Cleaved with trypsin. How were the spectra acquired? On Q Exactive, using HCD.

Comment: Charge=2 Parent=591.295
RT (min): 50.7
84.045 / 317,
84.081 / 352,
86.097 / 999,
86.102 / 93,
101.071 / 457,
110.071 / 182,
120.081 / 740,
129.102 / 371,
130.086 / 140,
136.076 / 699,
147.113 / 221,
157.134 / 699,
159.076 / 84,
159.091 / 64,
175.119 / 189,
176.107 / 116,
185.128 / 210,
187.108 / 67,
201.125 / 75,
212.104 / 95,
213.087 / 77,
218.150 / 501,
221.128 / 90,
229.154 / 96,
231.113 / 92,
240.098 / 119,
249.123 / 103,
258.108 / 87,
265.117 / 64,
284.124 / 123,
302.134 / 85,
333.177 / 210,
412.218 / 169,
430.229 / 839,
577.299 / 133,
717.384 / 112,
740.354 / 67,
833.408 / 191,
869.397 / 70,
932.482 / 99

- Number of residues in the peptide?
  Length: 10 residues.

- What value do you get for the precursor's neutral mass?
  By the relation M = (m/z − 1.00728) × 2, M is 1180.575 Da.

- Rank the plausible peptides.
  ALQEYFPN[+0.9840]AK
Estimated confidence: 99%

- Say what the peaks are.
  y1 (147.113); y2 (218.150); y3 (333.177); y4 (430.229); y5 (577.299); y6 (740.354); y7 (869.397); b2 (185.128); y1-H2O (129.102); y1-NH3 (130.086); y2-NH3 (201.125); y4-H2O (412.218); a2 (157.134); internal PN[+0.9840] (213.087); internal QE-H2O (240.098); internal QE (258.108); internal PN[+0.9840]A (284.124); immonium E-H2O (84.045); immonium K-NH3 (84.081); immonium L/I (86.097); immonium Q (101.071); immonium F (120.081); immonium Y (136.076)

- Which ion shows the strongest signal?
  Identity of m/z 86.097: immonium L/I - the immonium ion of leucine or isoleucine.

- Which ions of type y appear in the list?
  y1, y2, y3, y4, y5, y6 and y7.